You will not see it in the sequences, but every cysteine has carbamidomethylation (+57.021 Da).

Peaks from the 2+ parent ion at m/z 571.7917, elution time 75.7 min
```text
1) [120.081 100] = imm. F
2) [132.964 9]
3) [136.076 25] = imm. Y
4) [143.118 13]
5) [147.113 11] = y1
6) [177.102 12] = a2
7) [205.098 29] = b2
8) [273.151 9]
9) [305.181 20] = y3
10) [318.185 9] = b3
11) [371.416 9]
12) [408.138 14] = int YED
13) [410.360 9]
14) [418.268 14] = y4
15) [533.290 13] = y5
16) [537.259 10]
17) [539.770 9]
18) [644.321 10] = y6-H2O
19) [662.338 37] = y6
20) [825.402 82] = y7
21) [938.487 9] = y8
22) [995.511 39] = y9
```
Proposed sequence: FGIYEDIGTK (near certain)
PTMs: none
Calculated mass: 1141.5655 Da
Error: +2.9 ppm
Matched intensity: 86%
Cleavages seen: 8 of 9
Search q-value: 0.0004
Protein: Alpha-galactosidase (BV898_09451, A0A1W0WML7)
Position in protein: 122-131
Taxon: Hypsibius exemplaris
Residues whose order the peaks leave open: G8-T9

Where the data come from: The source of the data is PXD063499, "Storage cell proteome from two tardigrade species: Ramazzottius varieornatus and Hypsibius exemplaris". The study covers Ramazzottius varieornatus and Hypsibius exemplaris. Sample details: material: storage cells; treatment: starved 48 h. The peptides come from proteins digested with trypsin. Mass spectrometer: Orbitrap Exploris 480. Fragmentation method: HCD.